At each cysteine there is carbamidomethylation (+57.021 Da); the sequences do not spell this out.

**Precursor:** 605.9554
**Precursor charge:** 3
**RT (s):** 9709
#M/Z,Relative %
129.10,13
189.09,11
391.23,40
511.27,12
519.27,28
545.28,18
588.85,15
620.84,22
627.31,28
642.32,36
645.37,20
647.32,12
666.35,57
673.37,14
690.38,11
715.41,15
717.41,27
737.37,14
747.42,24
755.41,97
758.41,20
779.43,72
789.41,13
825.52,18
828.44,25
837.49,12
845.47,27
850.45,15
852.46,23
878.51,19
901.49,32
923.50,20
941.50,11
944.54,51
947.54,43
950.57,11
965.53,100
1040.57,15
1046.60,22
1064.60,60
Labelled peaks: y3 +PFK at 391.23 | y7 at 901.49 | y10(2+) +PEL at 620.84 | y1-H2O at 129.10 | y10-CH4SO(2+) at 588.85 | a2 at 189.09
What it could be:
1) SEEDDPELM[Oxidation]IHIPFK (0.60)
Measured neutral mass: 1814.844 Da

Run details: The study's record names Homo sapiens and Toxoplasma gondii RH. Sample details: strain: RH AP2XII-1 mAID / AP2XI-2 mAID; material: infected human foreskin fibroblast cells; genotype: AP2XII-1 and AP2XI-2 conditional double knockdown (auxin-inducible degron); treatment: indole-3-acetic acid (AP2 depletion); time: 48 h; medium: DMEM with 10% fetal bovine serum. The enzyme used for digestion was trypsin. These spectra were measured on Q Exactive HF.